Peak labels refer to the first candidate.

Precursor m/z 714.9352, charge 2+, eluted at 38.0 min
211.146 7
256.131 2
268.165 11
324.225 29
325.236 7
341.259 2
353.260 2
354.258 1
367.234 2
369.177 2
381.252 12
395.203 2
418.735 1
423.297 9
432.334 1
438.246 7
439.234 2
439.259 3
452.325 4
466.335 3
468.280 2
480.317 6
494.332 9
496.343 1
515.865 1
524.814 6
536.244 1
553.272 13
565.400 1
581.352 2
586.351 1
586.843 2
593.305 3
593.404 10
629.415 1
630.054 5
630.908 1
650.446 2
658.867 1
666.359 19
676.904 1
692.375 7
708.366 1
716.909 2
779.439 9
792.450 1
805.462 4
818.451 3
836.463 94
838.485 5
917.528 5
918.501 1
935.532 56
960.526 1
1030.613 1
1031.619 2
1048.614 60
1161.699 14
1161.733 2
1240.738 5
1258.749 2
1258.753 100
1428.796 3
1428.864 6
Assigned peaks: 438.246 y3 +H[+57.0215]PK; 553.272 y4 +D; 666.359 y5 +L; 779.439 y6 +L; 836.463 y7 +G; 418.735 y7^2+; 935.532 y8 +V; 1048.614 y9 +L; 524.814 y9^2+; 1161.699 y10 +I; 581.352 y10^2+; 1258.753 y11 +P; 268.165 b3 +GIP; 381.252 b4 +I; 494.332 b5 +L; 593.404 b6 +V; 536.244 y4-NH3; 818.451 y7-H2O; 917.528 y8-H2O; 918.501 y8-NH3; 1030.613 y9-H2O; 1240.738 y11-H2O; 1428.864 precursor; 211.146 int(IP); 423.297 int(PILV); 480.317 int(PILVG); 1031.619 y9-H2O 13C
Proposed peptides: {"GIPILVGLLDH[+57.0215]PK": 0.70}

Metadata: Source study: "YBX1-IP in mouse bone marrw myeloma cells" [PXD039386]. Source organism: Mus musculus. Sample details: material: bone marrow myeloma cells; treatment: immunoprecipitation with anti-YBX1 antibody; extract: YBX1 immunoprecipitate, in-gel trypsin digest. Digestion of the proteins employed trypsin. For these measurements the instrument was Q Exactive HF and fragmentation was done by CID.